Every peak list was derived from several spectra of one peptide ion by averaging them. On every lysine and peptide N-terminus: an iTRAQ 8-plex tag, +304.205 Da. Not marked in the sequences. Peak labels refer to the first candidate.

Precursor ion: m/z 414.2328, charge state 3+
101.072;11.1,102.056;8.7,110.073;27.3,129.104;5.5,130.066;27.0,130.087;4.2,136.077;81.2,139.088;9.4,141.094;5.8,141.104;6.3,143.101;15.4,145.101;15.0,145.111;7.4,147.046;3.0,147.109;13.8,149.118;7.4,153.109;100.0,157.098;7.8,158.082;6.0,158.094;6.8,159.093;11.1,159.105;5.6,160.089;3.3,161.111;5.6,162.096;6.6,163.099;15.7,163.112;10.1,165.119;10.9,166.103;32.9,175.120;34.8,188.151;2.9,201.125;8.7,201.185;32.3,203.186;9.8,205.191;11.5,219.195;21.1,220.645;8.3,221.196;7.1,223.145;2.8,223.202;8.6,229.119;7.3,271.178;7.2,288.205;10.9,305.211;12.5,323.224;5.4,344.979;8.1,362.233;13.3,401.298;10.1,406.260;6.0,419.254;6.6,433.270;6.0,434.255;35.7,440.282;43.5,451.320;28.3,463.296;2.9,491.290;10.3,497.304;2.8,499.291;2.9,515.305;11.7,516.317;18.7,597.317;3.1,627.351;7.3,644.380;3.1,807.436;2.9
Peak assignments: 101.07 is imm(Q), 102.06 is imm(E), 136.08 is imm(Y), 158.09 is y1-NH3, 175.12 is y1, 271.18 is y2-NH3, 288.21 is y2, 305.21 is tag ion, 401.30 is y3, 406.26 is a1, 434.26 is b1, 499.29 is y4-NH3, 516.32 is y4, 597.32 is b2, 627.35 is y5-NH3, 644.38 is y5, 807.44 is y6
Possible peptides: {"EYQDIIR": "99%"}
Mods: only the fixed ones; Elemental formula: C48[13C]7H89N14[15N]O17; Calculated mass: 1239.6766 Da; Intensity explained: 30%; Species: Escherichia coli

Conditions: Sample source (organism): Escherichia coli. Spectra were acquired by HCD fragmentation.